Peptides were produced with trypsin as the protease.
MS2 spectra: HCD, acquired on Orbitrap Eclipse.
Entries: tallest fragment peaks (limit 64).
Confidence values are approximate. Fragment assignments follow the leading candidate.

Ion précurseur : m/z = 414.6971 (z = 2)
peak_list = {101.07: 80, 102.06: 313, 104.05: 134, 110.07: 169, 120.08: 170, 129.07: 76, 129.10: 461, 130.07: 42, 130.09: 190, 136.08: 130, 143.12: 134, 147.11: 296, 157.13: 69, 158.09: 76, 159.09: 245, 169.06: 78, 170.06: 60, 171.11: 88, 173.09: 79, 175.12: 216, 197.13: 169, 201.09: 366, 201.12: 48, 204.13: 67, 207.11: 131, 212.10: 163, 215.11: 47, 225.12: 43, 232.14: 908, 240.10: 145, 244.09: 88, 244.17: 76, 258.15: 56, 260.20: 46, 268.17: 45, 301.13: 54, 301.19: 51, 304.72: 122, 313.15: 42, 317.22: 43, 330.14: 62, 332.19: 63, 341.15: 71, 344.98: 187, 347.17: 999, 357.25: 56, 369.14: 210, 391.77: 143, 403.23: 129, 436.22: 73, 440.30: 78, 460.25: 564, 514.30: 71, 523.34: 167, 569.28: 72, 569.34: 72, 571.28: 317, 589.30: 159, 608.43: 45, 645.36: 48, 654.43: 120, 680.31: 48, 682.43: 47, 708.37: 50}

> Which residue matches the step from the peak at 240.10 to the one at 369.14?
A residue mass of 129.04, that of glutamate (E), matches the observed gap of 129.04.

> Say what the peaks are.
347.17 = y3; 232.14 = y2; 460.25 = y4; 201.09 = int. AE; 571.28 = y5-H2O; 102.06 = imm E; 175.12 = y1; 369.14 = b4; 212.10 = a3; 589.30 = y5; 240.10 = b3; 101.07 = imm Q; 173.09 = int. AE-CO; 169.06 = b2; 129.07 = int. GA; 158.09 = y1-NH3; 341.15 = a4; 330.14 = y3-NH3; 215.11 = y2-NH3

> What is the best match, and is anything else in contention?
(pyro)-QGAEIDGR
Confidence: very high

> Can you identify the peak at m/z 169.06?
The peak at m/z 169.06 is assigned to b2, which represents the first 2 residues (QG), charge 1+.

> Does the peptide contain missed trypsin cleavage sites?
The peptide contains none.